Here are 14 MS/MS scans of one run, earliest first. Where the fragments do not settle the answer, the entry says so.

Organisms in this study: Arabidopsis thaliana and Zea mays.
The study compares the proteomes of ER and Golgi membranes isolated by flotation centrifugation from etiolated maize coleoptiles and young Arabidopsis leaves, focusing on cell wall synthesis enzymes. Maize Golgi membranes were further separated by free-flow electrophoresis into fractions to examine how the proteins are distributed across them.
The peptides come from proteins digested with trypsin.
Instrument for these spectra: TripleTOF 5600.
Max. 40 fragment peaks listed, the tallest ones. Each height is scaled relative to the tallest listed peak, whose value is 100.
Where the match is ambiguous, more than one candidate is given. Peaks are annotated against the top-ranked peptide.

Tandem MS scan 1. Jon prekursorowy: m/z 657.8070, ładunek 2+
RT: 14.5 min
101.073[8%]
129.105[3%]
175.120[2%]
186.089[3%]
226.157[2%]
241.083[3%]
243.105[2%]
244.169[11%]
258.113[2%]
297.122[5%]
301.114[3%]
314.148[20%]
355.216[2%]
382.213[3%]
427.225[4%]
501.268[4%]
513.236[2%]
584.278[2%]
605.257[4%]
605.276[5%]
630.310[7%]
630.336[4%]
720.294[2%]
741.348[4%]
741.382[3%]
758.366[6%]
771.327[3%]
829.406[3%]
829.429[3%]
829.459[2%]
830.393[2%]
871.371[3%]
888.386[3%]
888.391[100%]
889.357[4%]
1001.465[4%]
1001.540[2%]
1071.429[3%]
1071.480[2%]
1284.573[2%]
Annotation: [(101.073, "imm Q"), (175.120, "y1"), (186.089, "b2"), (297.122, "b3-NH3"), (314.148, "b3"), (427.225, "b4"), (605.257, "y5"), (720.294, "y6"), (871.371, "y8-NH3"), (888.386, "y8"), (1001.465, "y9")]
Best match: ANQLPADNNSDR
Confidence: 99%
Precursor mass error: +2.6 ppm | Explained intensity: 22% | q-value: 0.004

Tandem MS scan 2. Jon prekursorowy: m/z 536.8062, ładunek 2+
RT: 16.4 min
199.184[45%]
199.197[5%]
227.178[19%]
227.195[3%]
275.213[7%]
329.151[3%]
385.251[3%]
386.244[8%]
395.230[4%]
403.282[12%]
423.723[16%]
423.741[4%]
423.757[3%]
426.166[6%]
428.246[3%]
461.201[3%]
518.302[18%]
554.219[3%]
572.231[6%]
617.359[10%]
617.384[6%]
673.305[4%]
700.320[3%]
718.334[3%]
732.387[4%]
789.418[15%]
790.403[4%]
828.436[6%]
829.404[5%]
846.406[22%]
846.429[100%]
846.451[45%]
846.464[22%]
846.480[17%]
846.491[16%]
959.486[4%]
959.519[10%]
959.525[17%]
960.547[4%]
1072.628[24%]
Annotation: [(199.184, "a2"), (227.178, "b2"), (275.213, "y2"), (329.151, "internal-GGDV"), (386.244, "y3-NH3"), (403.282, "y3"), (423.723, "y8(2+)"), (518.302, "y4"), (617.359, "y5"), (732.387, "y6"), (789.418, "y7"), (828.436, "y8-H2O"), (829.404, "y8-NH3"), (846.429, "y8"), (959.519, "y9")]
Best match: LLGGDVDQKK
Confidence: 99%
Precursor mass error: +5.1 ppm | Explained intensity: 54% | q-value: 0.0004

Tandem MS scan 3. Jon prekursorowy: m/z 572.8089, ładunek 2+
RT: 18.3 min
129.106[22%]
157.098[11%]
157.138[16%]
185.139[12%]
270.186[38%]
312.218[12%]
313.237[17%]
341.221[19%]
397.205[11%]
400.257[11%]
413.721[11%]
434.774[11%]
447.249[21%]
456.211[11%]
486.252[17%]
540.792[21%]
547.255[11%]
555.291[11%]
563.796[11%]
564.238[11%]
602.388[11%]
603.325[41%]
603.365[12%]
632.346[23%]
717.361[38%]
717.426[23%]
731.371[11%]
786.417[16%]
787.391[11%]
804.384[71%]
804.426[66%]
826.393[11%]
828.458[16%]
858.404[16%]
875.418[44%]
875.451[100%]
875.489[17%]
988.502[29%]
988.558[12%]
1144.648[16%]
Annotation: [(129.106, "a2"), (157.098, "b2"), (270.186, "b3"), (341.221, "b4"), (486.252, "y10-NH3(2+)"), (563.796, "precursor-H2O(2+)"), (603.325, "y6"), (717.361, "y7"), (787.391, "y8-NH3"), (804.384, "y8"), (858.404, "y9-NH3"), (875.418, "y9"), (988.502, "y10")]
Best match: GVIASNGVNGTR
Confidence: 90%
Precursor mass error: +3.2 ppm | Explained intensity: 41% | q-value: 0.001

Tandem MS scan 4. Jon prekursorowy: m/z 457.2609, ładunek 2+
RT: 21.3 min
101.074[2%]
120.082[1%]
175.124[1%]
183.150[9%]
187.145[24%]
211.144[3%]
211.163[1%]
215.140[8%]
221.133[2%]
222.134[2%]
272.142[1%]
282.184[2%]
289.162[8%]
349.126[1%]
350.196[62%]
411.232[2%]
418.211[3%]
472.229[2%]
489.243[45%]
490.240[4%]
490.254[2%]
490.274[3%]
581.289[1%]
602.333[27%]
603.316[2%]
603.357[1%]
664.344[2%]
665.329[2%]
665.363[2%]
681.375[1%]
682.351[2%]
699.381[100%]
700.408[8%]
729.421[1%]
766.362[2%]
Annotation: [(175.124, "y1"), (183.150, "internal-IP-CO"), (187.145, "a2"), (211.144, "internal-IP"), (215.140, "b2"), (272.142, "y2-NH3"), (282.184, "internal-PIA"), (289.162, "y2"), (350.196, "y6(2+)"), (411.232, "internal-PIAE"), (418.211, "y3"), (472.229, "y4-NH3"), (489.243, "y4"), (490.240, "y4 iso1"), (490.254, "y4 iso1"), (602.333, "y5"), (681.375, "y6-H2O"), (682.351, "y6-NH3"), (699.381, "y6")]
Best match: TIPIAENR
Confidence: 99%
Precursor mass error: +4.8 ppm | Explained intensity: 90% | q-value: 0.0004

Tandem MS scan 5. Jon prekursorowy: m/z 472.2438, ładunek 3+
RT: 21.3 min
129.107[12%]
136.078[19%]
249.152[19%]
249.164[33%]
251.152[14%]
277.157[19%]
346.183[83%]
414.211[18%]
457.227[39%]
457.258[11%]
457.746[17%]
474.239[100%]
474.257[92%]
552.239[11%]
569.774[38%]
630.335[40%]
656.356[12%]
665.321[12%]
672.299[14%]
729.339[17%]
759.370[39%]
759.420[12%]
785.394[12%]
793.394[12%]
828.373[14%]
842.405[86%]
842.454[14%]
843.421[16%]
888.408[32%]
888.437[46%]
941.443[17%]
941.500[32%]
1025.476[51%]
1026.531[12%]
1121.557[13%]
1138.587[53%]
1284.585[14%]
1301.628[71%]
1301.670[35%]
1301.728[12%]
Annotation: [(136.078, "imm Y"), (249.164, "a2"), (251.152, "internal-LH"), (277.157, "b2"), (346.183, "y3"), (414.211, "internal-YLH"), (457.227, "y4-NH3"), (474.239, "y4"), (569.774, "y10(2+)"), (630.335, "y6"), (656.356, "b5"), (759.370, "y7"), (785.394, "b6"), (842.405, "b7"), (843.421, "b7 iso1"), (888.408, "y8"), (941.500, "b8"), (1025.476, "y9"), (1121.557, "y10-NH3"), (1138.587, "y10"), (1284.585, "y11-NH3"), (1301.628, "y11")]
Best match: IYLHEEGVQGNR
Confidence: 99%
Precursor mass error: +6.7 ppm | Explained intensity: 69% | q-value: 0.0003

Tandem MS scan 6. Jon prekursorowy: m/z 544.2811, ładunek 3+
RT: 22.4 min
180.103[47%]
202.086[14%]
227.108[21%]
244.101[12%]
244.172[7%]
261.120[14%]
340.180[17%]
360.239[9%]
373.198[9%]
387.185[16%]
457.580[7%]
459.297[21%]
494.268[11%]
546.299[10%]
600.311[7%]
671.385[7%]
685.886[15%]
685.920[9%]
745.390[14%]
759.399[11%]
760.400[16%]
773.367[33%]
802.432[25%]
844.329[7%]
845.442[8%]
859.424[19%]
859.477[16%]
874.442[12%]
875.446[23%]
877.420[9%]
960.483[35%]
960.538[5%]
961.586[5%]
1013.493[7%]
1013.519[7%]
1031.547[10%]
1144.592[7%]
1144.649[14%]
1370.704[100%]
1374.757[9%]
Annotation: [(261.120, "b2"), (340.180, "b3-H2O"), (360.239, "y3"), (373.198, "y8(2+)"), (459.297, "y4"), (600.311, "b5"), (745.390, "y8"), (759.399, "y16(2+)"), (802.432, "y9"), (859.424, "y10"), (960.483, "y11"), (1013.519, "y12-H2O"), (1031.547, "y12"), (1144.592, "y13"), (1370.704, "y15")]
Best match: IM[+15.9949]PELATGGGGGDVGKR
Confidence: 99%
Precursor mass error: +4.3 ppm | Explained intensity: 47% | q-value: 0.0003

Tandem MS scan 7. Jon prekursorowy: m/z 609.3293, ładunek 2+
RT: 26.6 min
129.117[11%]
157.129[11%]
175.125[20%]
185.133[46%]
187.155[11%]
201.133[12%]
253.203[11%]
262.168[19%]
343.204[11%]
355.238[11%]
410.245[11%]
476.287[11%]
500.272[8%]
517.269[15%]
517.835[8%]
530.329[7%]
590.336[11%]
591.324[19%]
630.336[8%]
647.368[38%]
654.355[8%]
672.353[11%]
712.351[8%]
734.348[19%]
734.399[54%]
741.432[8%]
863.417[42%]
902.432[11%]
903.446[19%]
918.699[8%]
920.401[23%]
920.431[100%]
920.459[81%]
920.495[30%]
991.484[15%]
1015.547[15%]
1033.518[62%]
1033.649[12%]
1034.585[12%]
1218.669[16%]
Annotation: [(129.117, "imm R"), (157.129, "a2"), (175.125, "y1"), (185.133, "b2"), (355.238, "b4"), (476.287, "y4"), (517.269, "y10(2+)"), (590.336, "y5"), (630.336, "y6-NH3"), (647.368, "y6"), (734.399, "y7"), (863.417, "y8"), (902.432, "y9-H2O"), (903.446, "y9-NH3"), (920.431, "y9"), (1015.547, "y10-H2O"), (1033.518, "y10")]
Best match: ALLGESGNTISR
Confidence: 99%
Precursor mass error: +2.4 ppm | Explained intensity: 57% | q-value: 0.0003

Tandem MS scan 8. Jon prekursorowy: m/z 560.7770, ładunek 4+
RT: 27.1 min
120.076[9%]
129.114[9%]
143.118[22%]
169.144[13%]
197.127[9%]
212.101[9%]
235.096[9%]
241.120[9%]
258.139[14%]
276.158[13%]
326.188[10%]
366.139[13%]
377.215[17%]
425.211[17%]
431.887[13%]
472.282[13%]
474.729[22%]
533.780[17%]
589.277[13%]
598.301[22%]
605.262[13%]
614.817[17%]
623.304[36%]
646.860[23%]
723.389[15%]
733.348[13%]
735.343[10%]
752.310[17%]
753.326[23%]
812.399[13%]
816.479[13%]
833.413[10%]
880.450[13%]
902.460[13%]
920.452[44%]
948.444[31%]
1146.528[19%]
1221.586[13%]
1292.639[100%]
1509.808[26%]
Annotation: [(197.127, "internal-PV"), (276.158, "y2"), (366.139, "b3"), (377.215, "y3"), (472.282, "y4-H2O"), (474.729, "b8(2+)"), (533.780, "y9(2+)"), (598.301, "y10(2+)"), (605.262, "b5-H2O"), (752.310, "b6"), (880.450, "y7"), (920.452, "a8"), (948.444, "b8"), (1292.639, "y11")]
Best match: [+42.0106]-ADHKEEPVPESVM[+15.9949]DKITEK
Confidence: 90%
Precursor mass error: +4.9 ppm | Explained intensity: 47% | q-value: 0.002

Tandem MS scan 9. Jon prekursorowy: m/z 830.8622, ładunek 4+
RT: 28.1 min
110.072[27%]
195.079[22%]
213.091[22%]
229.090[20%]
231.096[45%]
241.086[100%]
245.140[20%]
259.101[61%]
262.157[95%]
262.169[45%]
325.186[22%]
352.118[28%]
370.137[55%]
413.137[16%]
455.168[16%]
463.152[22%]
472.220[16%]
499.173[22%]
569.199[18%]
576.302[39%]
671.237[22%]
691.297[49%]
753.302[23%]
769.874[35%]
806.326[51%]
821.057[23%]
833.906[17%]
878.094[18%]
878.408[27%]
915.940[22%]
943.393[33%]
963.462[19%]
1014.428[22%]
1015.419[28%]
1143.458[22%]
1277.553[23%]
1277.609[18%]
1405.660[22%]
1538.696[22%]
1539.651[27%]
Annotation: [(110.072, "imm H"), (231.096, "a2"), (241.086, "b2-H2O"), (259.101, "b2"), (262.157, "y2"), (325.186, "internal-PLN"), (370.137, "b3-H2O"), (472.220, "y9(2+)"), (499.173, "b4-H2O"), (576.302, "y6"), (671.237, "b6-H2O"), (691.297, "y7"), (769.874, "y15(2+)"), (806.326, "y8"), (821.057, "y24(3+)"), (833.906, "y16(2+)"), (878.094, "y26(3+)"), (943.393, "y9"), (963.462, "y18-NH3(2+)"), (1014.428, "y10"), (1015.419, "y10 iso1"), (1143.458, "y11"), (1538.696, "y15")]
Best match: EEEEGDGNGGTESSLYKPLNAEAHDDGAADSR
Confidence: 90%
Precursor mass error: +6.4 ppm | Explained intensity: 68% | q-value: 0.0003

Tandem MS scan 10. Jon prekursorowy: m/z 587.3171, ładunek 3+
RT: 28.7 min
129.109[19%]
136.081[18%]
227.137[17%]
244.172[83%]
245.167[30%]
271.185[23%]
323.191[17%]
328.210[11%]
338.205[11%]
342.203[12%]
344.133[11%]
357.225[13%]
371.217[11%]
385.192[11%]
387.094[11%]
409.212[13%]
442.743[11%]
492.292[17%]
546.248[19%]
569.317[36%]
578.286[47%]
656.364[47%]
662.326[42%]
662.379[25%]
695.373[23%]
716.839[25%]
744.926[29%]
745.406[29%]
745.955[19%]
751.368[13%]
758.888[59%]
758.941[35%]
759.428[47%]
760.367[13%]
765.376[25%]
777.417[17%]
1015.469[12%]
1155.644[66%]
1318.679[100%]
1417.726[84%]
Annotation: [(129.109, "a1"), (136.081, "imm Y"), (227.137, "y2-NH3"), (244.172, "y2"), (442.743, "b7(2+)"), (492.292, "b8(2+)"), (569.317, "b10-H2O(2+)"), (578.286, "b10(2+)"), (656.364, "b5"), (758.888, "b13(2+)"), (759.428, "y7-H2O"), (760.367, "y7-NH3"), (777.417, "y7"), (1318.679, "b11"), (1417.726, "b12")]
Best match: RVREDVEVGDYVVPK
Confidence: 99%
Precursor mass error: +1.7 ppm | Explained intensity: 53% | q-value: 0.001

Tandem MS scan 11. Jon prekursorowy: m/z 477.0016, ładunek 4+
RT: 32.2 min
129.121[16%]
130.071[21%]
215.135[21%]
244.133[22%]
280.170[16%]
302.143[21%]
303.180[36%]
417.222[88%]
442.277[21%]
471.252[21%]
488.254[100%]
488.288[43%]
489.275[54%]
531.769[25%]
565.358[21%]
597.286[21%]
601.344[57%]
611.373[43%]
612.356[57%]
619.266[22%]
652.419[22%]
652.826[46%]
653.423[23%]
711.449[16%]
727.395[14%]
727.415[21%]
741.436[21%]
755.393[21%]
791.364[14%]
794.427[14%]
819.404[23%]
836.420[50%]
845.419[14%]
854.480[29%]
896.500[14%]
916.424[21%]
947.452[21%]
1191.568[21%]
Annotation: [(244.133, "internal-KD"), (303.180, "y2"), (417.222, "y3"), (471.252, "y8-NH3(2+)"), (488.254, "y4"), (531.769, "b9(2+)"), (601.344, "y5"), (619.266, "b5"), (652.826, "b11(2+)"), (755.393, "b7-CH4SO"), (819.404, "b7"), (947.452, "b8"), (1191.568, "b10")]
Best match: M[+15.9949]KLDDSIKDEIIANQR
Confidence: 99%
Precursor mass error: +5.2 ppm | Explained intensity: 44% | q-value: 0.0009

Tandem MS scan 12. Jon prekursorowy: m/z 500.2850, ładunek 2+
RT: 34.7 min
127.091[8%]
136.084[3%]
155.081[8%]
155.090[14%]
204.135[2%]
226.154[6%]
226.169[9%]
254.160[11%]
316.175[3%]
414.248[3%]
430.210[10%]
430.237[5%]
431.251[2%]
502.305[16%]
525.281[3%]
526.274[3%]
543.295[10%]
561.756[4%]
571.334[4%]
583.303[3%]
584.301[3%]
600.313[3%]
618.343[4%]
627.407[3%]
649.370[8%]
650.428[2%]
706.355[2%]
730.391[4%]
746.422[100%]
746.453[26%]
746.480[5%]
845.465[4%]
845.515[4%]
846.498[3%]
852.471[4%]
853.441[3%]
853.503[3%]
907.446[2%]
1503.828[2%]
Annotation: [(127.091, "a2"), (155.081, "b2"), (204.135, "y2"), (226.154, "a3"), (254.160, "b3"), (414.248, "y4-NH3"), (430.210, "internal-PFAN"), (431.251, "y4"), (502.305, "y5"), (543.295, "internal-PFANI"), (600.313, "internal-PFANIG"), (649.370, "y6"), (746.422, "y7"), (845.465, "y8"), (853.441, "b9")]
Best match: GPVPFANIGK
Confidence: 99%
Precursor mass error: +0.5 ppm | Explained intensity: 62% | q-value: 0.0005

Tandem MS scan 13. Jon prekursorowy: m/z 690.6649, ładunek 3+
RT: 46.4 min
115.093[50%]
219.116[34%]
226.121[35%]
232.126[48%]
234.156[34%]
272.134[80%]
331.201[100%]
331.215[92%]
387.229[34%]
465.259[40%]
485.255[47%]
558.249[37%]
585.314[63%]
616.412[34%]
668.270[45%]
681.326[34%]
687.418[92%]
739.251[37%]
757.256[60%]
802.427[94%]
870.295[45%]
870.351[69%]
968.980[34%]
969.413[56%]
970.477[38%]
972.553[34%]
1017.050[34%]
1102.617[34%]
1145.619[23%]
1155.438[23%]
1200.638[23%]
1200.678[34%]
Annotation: [(331.201, "y3"), (687.418, "y7"), (739.251, "b6-H2O"), (757.256, "b6"), (802.427, "y8"), (870.351, "b7"), (969.413, "b8"), (1155.438, "b10"), (1200.638, "y12")]
Best match: AMM[+15.9949]DEYLVGEIDAATIPSK
Confidence: 60%
Alternative assignments: AM[+15.9949]MDEYLVGEIDAATIPSK (30%)
The doubt is over which residue is modified.
Source protein: Cytochrome b5 (LOC100216924, B4FKH7) | Taxon: Zea mays

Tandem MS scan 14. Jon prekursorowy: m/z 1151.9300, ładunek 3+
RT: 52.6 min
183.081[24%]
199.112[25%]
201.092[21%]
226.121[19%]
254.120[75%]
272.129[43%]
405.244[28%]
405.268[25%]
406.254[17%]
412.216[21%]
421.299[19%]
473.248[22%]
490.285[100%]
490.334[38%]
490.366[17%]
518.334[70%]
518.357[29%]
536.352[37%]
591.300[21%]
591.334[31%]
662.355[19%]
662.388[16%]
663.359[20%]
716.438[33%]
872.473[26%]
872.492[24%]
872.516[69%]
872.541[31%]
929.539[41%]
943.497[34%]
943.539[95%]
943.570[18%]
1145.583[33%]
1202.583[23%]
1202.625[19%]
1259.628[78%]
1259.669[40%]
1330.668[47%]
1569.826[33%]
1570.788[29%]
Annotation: [(183.081, "b2-H2O"), (199.112, "internal-PT"), (201.092, "b2"), (254.120, "b3-H2O"), (272.129, "b3"), (412.216, "internal-PVTN"), (473.248, "y4-NH3"), (490.285, "y4"), (518.334, "internal-PPPLL"), (591.334, "y5"), (662.355, "y6"), (872.473, "y19(2+)"), (872.492, "y8"), (943.539, "y9"), (1145.583, "y11"), (1202.625, "y12"), (1259.628, "y13"), (1330.668, "y14"), (1569.826, "y17")]
Best match: [+42.0106]-ASAPTPPPLLPVTNPASGSSPAAAGGSDAPIATPAFR
Confidence: 90%
Precursor mass error: +3.1 ppm | Explained intensity: 57% | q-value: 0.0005